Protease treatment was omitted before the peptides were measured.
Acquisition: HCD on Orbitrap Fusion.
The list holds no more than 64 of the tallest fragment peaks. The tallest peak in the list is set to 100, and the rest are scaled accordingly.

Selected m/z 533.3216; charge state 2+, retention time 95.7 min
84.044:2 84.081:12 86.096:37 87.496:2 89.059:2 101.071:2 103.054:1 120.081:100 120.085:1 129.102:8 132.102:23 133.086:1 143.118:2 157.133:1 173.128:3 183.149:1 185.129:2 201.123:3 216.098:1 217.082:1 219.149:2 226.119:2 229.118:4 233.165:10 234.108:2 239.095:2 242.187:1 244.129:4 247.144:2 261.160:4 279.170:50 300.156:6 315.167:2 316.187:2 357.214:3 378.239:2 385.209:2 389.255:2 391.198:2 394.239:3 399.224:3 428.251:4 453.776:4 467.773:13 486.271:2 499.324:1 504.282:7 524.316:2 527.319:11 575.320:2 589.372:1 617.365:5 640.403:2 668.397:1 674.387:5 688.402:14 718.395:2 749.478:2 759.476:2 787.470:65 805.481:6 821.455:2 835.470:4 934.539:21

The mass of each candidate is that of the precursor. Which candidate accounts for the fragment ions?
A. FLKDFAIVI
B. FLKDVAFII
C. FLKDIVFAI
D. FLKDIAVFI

D, which is FLKDIAVFI. Ion matches (b and y): 8 for A, 9 for B, 8 for C and 13 for D.

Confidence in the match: 99%
Peak annotations: 132.10 (y1) | 279.17 (y2) | 378.24 (y3) | 805.48 (y7) | 261.16 (b2) | 389.26 (b3) | 504.28 (b4) | 617.37 (b5) | 688.40 (b6) | 787.47 (b7) | 394.24 (b7^2) | 934.54 (b8) | 467.77 (b8^2) | 486.27 (b4-18) | 244.13 (b4-17^2) | 233.17 (a2) | 589.37 (a5) | 759.48 (a7) | 524.32 (parent-18^2) | 157.13 (internal IA-28) | 185.13 (internal IA) | 201.12 (internal DI-28) | 219.15 (internal VF-28) | 229.12 (internal DI) | 242.19 (internal LK) | 247.14 (internal VF) | 300.16 (internal DIA) | 357.21 (internal LKD) | 399.22 (internal DIAV) | 428.25 (internal KDIA) | 84.08 (Imm-K-17) | 86.10 (Imm-L/I) | 120.08 (Imm-F)